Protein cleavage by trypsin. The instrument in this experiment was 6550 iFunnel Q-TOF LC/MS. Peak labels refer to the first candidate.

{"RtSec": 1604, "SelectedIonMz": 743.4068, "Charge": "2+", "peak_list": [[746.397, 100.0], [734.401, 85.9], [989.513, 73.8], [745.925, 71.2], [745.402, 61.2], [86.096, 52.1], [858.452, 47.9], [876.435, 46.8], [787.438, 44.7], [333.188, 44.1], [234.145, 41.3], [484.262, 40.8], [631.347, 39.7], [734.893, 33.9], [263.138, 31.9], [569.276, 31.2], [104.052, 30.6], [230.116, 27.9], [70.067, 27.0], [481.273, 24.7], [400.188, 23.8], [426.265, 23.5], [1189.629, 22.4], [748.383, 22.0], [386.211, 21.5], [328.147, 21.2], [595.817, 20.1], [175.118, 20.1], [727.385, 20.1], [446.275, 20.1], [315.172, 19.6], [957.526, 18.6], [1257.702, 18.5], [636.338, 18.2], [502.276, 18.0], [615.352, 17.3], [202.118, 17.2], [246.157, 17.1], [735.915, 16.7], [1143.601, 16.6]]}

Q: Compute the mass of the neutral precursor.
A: Subtract 1.00728 from the m/z and multiply the result by 2: 1484.799 Da.

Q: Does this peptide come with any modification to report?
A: None.

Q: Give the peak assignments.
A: 175.118 is y1 +R, 246.157 is y2 +A, 333.188 is y3 +S, 446.275 is y4 +L, 787.438 is y7 +NNL, 1143.601 is y10 +ENI, 230.116 is b2 +QT, 315.172 is y3-18, 202.118 is a2, 734.401 is parent-18^2, 734.893 is parent-17^2, 86.096 is immonium L/I

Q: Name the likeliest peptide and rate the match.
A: QTLENINNLLSAR, 90%

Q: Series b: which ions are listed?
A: b2.

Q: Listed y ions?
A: y1, y2, y3, y4, y7 and y10.